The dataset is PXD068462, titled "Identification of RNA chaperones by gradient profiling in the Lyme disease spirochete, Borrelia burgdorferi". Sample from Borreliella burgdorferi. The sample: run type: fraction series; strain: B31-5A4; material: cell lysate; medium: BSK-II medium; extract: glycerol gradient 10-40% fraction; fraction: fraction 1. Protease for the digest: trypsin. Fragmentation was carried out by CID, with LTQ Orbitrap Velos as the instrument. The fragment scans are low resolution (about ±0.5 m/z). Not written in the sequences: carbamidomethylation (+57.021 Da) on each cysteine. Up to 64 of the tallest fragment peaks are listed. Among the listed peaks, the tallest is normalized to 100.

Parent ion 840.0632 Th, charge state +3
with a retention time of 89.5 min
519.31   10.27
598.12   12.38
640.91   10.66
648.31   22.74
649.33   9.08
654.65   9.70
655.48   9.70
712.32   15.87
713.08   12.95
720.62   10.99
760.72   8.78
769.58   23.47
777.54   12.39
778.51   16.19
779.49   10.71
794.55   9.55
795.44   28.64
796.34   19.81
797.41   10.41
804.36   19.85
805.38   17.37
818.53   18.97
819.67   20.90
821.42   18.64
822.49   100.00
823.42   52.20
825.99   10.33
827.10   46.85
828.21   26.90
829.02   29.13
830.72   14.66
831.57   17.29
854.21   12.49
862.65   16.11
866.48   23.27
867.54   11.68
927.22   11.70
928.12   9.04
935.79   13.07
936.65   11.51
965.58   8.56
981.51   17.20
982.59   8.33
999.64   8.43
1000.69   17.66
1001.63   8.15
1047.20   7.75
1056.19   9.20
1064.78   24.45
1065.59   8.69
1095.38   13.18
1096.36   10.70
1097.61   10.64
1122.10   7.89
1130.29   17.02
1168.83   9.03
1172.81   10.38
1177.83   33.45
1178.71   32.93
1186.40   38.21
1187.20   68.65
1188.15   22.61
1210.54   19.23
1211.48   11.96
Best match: VSINKEFFDDLDNDAFEQMIK 99%
Modified residues: none | Molecular formula: C112H168N26O38S | Precursor mass error: -2.2 ppm | Bonds covered: 11 of 20 | Source protein: Nucleoid-associated protein EbfC (ebfC, O51418) | Position in protein: 53-73 | Species: Borreliella burgdorferi | Observed mass: 2517.168 Da | Residues whose order the peaks leave open: V1-F8, D9-L11
Peak identities:
- y(4), 519.31
- y(5), 648.31
- y(5) iso1, 649.33
- b(12)++, 712.32
- b(13)++, 769.58
- y(13)++, 777.54
- y(6), 795.44
- b(14)++, 827.10
- b(15)++, 862.65
- y(7), 866.48
- y(7) iso1, 867.54
- b(8), 965.58
- y(8), 981.51
- y(8) iso1, 982.59
- b(17)++, 1000.69
- b(18)++, 1064.78
- b(19)++, 1130.29
- b(20)-H2O++, 1177.83
- b(20)++, 1186.40
- y(10), 1210.54
- y(10) iso1, 1211.48